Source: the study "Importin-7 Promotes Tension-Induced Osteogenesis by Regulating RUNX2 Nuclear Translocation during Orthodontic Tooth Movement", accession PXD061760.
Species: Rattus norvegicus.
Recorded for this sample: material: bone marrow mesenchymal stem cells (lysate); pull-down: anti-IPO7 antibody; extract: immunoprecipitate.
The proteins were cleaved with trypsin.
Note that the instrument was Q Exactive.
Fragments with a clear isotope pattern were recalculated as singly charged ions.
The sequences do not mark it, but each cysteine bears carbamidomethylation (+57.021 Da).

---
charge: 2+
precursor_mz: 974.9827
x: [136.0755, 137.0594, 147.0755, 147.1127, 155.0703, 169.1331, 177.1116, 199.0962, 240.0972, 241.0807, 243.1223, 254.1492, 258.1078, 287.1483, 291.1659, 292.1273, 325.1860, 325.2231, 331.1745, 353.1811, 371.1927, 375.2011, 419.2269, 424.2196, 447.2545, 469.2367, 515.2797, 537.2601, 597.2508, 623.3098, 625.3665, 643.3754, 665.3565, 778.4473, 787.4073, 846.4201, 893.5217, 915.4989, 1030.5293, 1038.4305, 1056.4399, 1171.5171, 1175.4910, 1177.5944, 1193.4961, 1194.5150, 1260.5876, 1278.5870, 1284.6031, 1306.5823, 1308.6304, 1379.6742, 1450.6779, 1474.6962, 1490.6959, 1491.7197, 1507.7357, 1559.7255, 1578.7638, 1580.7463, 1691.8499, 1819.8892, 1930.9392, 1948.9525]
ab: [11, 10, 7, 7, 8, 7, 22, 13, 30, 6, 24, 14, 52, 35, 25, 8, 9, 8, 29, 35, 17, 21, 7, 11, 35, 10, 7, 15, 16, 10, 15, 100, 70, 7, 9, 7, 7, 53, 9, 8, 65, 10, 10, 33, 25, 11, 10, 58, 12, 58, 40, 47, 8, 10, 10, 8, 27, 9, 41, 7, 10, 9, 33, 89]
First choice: EQLAQAMFDHIPVGVGSK with a sodium ion in place of a proton (+21.982 Da); the site is not settled, 0.90
Species: Rattus norvegicus | Observed mass: 1947.951 Da
Peak labels: 147.11 -> y1+; 240.10 -> b2-H2O+; 241.08 -> b2-NH3+; 254.15 -> int. PVG; 258.11 -> b2+; 291.17 -> y3+; 353.18 -> b3-H2O+; 371.19 -> b3+; 424.22 -> b4-H2O+; 447.25 -> y5+; 597.25 -> b10++; 623.31 -> b6-H2O+; 625.37 -> y7-H2O+; 643.38 -> y7+; 846.42 -> y16++; 893.52 -> y9+; 1030.53 -> y10+; 1038.43 -> b9-H2O+; 1056.44 -> b9+; 1175.49 -> b10-H2O+; 1177.59 -> y11+; 1193.50 -> b10+; 1278.59 -> a11+; 1306.58 -> b11+; 1308.63 -> y12+; 1379.67 -> y13+; 1490.70 -> y14-NH3+; 1507.74 -> y14+; 1559.73 -> b14+; 1578.76 -> y15+; 1691.85 -> y16+; 1819.89 -> y17+; 1948.95 -> prec+